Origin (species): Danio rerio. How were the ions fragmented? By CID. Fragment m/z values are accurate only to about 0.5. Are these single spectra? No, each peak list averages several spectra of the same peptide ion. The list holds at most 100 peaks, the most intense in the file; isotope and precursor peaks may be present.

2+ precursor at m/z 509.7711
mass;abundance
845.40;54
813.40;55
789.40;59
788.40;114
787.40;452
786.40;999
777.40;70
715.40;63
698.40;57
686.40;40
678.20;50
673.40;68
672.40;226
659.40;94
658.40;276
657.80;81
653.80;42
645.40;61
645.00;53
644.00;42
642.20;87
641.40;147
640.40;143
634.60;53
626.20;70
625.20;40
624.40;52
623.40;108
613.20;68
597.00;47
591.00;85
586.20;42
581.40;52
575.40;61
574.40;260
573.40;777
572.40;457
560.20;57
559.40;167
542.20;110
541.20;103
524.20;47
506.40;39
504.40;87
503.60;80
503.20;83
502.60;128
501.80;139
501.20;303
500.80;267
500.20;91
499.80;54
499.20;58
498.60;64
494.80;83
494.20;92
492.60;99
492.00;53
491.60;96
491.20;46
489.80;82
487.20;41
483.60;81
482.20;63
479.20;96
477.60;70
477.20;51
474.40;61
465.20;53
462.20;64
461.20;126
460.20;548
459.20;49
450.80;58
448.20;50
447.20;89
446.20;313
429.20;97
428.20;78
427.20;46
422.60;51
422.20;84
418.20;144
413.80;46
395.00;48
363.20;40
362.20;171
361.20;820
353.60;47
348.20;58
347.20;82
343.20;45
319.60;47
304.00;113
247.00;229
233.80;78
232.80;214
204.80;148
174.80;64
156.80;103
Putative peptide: TMNVLVGER
Match probability: 0.99
Runners-up: n/a
Matched intensity: 54% | Protein: Glycerate kinase (glyctk, Q08BL7) | Residues: 361-369 | Taxon: Danio rerio
Fragment annotation:
y3-18 343.20
b3 347.20
y3 361.20
y3 iso1 362.20
a4 418.20
b4-18 428.20
b4-17 429.20
b4 446.20
b4 iso1 447.20
y4 460.20
y4 iso1 461.20
p-18^2 501.20
b5-18 541.20
b5-17 542.20
b5 559.40
y5 573.40
y5 iso1 574.40
b6-18 640.40
b6-17 641.40
b6 658.40
b6 iso1 659.40
y6 672.40
y6 iso1 673.40
b7-17 698.40
b7 715.40
y7 786.40
y7 iso1 787.40